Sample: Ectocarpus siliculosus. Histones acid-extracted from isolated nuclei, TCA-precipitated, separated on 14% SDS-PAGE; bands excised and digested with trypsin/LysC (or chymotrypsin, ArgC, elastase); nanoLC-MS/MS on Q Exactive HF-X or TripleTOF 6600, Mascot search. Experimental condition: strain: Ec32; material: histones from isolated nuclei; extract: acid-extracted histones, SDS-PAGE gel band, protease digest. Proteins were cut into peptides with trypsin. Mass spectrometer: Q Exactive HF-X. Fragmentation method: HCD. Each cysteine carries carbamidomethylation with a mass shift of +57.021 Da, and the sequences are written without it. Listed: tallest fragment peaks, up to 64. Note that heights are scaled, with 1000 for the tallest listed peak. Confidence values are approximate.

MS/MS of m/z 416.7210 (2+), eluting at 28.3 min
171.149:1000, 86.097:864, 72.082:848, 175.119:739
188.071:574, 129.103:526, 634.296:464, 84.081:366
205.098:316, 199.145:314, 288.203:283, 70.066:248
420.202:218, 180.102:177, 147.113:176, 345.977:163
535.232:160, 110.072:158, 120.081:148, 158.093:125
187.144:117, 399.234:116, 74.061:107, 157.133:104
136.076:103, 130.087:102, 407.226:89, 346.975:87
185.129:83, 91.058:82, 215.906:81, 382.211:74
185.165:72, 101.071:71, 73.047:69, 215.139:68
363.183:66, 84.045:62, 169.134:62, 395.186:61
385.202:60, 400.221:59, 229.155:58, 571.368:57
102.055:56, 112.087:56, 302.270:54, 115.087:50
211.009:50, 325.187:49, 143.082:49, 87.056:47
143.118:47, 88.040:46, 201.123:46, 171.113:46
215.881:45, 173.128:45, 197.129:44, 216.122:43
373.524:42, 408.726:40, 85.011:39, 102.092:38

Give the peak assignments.
m/z 72.08: V immonium
m/z 87.06: N immonium
m/z 88.04: D immonium
m/z 112.09: R-NH3 immonium
m/z 158.09: y1-NH3+
m/z 171.15: a2+
m/z 175.12: y1+
m/z 199.15: b2+
m/z 420.20: y3+
m/z 535.23: y4+
m/z 634.30: y5+

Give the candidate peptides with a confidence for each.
{"VVVDNMR": "good"}

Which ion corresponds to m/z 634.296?
m/z 634.296 is due to y5+, that is, the last 5 residues (VDNMR), charge 1+.

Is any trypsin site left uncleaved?
No.